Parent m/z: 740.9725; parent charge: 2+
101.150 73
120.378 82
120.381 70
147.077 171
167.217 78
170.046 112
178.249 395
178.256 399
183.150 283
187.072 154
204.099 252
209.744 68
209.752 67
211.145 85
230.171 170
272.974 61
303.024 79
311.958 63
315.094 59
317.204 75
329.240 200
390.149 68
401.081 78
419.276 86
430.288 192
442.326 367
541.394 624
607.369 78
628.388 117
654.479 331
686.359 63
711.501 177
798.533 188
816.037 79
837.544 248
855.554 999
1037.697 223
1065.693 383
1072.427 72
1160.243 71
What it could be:
1. (tmt)-VLVIGSGPIVIGQ, confident, 99%
Modifications: a TMT 6/10/11-plex tag on the N-terminus
Molecular formula: C66[13C]4H122N15[15N]O18
Theoretical neutral mass: 1479.9228 Da
Explained intensity: 65%
Bonds covered: 10 of 12
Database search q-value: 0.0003
Protein: Carbamoyl phosphate synthase large chain (carB, B8G1G9)
Species: Desulfitobacterium hafniense
Observed mass: 1479.930 Da
Residues the ladder does not order: P8-I9, V10-I11
Fragment matches: y1 = 147.08 | y2 = 204.10 | b1 = 329.24 | b2 = 442.33 | b3 = 541.39 | b4 = 654.48 | b5 = 711.50 | b6 = 798.53 | b7 = 855.55 | b9 = 1065.69 | y2-NH3 = 187.07 | b7-H2O = 837.54 | a9 = 1037.70 | int(PI-CO) = 183.15 | int(PI) = 211.15 | intact tag = 230.17

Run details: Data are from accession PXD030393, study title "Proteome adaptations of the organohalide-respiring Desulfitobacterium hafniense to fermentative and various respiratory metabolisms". Species sampled: Desulfitobacterium hafniense DCB-2. Sample conditions: strain: DCB-2; material: cells; extract: OFF-Gel peptide fraction; fraction: 06. Enzyme used for proteolysis: trypsin. The mass spectrometer used was Orbitrap Fusion Lumos, with HCD as the fragmentation method.